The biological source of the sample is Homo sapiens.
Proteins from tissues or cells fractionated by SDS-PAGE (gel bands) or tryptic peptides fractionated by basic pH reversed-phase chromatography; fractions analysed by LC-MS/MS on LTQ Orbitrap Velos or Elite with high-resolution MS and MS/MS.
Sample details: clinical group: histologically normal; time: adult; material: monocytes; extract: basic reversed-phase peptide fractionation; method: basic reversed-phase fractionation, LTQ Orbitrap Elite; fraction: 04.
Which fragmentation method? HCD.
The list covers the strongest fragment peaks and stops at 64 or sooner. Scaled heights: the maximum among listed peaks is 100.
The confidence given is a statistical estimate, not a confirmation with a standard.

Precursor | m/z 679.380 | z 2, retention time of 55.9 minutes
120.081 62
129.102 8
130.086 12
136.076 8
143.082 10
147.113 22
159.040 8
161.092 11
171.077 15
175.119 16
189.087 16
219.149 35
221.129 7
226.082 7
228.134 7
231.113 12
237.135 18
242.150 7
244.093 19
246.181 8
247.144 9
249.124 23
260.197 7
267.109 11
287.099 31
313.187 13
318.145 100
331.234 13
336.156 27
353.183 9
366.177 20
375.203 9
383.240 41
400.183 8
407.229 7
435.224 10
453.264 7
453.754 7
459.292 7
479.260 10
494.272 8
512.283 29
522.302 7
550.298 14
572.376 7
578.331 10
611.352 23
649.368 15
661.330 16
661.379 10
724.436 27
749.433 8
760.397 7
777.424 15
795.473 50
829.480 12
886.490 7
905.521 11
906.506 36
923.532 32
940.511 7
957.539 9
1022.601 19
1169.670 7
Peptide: STFVQALVEHVK [near certain, 99%]
Elemental formula: C62H100N16O18
Theoretical neutral mass: 1356.7402 Da
Explained intensity: 72%
Cleavages seen: 10 of 11
Protein: Prosaposin (PSAP, P07602)
Order not shown by the fragments: S1-T2
Assigned peaks: 147.113: y1, 246.181: y2, 383.240: y3, 512.283: y4, 611.352: y5, 724.436: y6, 795.473: y7, 923.532: y8, 1022.601: y9, 1169.670: y10, 189.087: b2, 336.156: b3, 435.224: b4, 129.102: y1-H2O, 130.086: y1-NH3, 494.272: y4-H2O, 905.521: y8-H2O, 906.506: y8-NH3, 453.264: y8-H2O^2, 453.754: y8-NH3^2, 171.077: b2-H2O, 318.145: b3-H2O, 161.092: a2, 407.229: a4, 219.149: internal FV-CO, 221.129: internal TF-CO, 228.134: internal VQ, 231.113: internal TF-H2O, 237.135: internal HV, 247.144: internal FV, 249.124: internal TF, 267.109: internal EH, 313.187: internal QAL, 366.177: internal VEH, 375.203: internal FVQ, 479.260: internal LVEH, 120.081: Imm-F